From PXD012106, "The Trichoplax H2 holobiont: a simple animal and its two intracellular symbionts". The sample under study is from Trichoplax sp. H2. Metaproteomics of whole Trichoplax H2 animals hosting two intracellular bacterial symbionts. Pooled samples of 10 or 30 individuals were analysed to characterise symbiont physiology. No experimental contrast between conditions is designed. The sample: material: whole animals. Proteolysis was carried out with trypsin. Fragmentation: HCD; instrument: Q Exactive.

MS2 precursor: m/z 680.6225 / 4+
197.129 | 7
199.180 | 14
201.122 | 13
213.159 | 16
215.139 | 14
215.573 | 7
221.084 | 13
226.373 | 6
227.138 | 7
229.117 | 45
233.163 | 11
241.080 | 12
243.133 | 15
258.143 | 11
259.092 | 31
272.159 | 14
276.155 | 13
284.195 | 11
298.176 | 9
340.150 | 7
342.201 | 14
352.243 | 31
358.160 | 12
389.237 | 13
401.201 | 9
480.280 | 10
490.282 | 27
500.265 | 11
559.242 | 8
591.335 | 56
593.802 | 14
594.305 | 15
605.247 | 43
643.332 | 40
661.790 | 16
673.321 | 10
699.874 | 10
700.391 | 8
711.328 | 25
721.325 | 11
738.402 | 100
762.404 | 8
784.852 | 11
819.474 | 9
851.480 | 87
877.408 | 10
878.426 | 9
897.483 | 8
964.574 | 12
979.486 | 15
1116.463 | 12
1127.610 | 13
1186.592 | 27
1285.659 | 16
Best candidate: SALEVLKSDENVIVEEILFTTLEK - 0.99
PTMs: none
Molecular formula: C122H203N27O42
Mass error: +1.1 ppm
Share of listed intensity explained: 66%
Cleavages seen: 13 of 23
Measured neutral mass: 2718.461 Da
Peak annotations: 738.402 is y6 | 851.480 is y7 | 591.335 is y5 | 229.117 is internal EV | 643.332 is b12^2+ | 259.092 is internal EE | 1186.592 is b11 | 490.282 is y4 | 1285.659 is b12 | 213.159 is internal VL | 594.305 is b11^2+ 13C | 243.133 is internal LE | 215.139 is internal TL | 272.159 is b3 | 593.802 is b11^2+ | 342.201 is internal LEV | 201.122 is internal EV-CO | 276.155 is y2 | 389.237 is y3 | 241.080 is internal EE-H2O | 964.574 is y8 | 358.160 is internal VEE | 258.143 is y2-H2O | 500.265 is b5 | 699.874 is b13^2+ | 401.201 is b4 | 340.150 is internal VEE-H2O | 197.129 is internal TL-H2O